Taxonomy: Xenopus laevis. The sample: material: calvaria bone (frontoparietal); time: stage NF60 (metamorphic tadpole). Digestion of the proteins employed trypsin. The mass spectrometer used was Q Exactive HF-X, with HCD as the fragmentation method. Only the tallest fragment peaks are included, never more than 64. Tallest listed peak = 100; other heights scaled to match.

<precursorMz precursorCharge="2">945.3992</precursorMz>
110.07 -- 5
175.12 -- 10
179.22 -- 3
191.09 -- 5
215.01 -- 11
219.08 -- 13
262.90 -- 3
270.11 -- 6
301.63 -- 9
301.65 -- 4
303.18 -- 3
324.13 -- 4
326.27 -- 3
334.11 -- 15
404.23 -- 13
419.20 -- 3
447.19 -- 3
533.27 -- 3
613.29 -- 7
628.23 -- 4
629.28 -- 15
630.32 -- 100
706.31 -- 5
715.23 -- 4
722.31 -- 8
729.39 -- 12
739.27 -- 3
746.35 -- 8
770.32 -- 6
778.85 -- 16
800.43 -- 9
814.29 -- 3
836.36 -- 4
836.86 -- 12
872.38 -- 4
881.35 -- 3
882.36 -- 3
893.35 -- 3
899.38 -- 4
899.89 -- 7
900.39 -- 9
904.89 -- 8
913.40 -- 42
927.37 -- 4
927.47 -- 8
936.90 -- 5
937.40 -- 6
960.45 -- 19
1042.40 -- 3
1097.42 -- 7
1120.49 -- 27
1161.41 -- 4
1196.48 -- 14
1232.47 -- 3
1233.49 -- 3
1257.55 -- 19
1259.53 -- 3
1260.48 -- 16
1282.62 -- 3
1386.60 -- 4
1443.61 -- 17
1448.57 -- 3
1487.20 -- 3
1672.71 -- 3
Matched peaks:
m/z 630.32: y5
m/z 913.40: prec-CH4SO^2+
m/z 1120.49: y9
m/z 1257.55: y10
m/z 960.45: y8
m/z 1443.61: y12
m/z 778.85: y13^2+
m/z 1260.48: b11
m/z 629.28: y10^2+
m/z 334.11: b3
m/z 1196.48: b11-CH4SO
m/z 219.08: b2
m/z 404.23: y3
m/z 729.39: y6
m/z 175.12: y1
m/z 800.43: y7
m/z 722.31: y12^2+
m/z 613.29: y5-NH3
m/z 1097.42: b10-CH4SO
m/z 770.32: b7
m/z 270.11: b3-CH4SO
m/z 706.31: b7-CH4SO
m/z 110.07: H immonium
m/z 191.09: a2
m/z 1161.41: b10
m/z 324.13: int GEH
m/z 1386.60: y11
m/z 836.36: y14^2+
m/z 419.20: a4
m/z 533.27: y4
m/z 447.19: b4
m/z 303.18: y2
Assignment: M(+15.99)ADIGEHC(+57.02)C(+57.02)AVPETQR (0.99)
Modified residues: oxidation on M1, carbamidomethylation on C8 and carbamidomethylation on C9 | Chemical formula: C74H120N24O28S3 | Explained intensity: 74% | Backbone bonds with an ion: 14 of 15 | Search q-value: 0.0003 | Order not fixed by the main ion series: M1-A2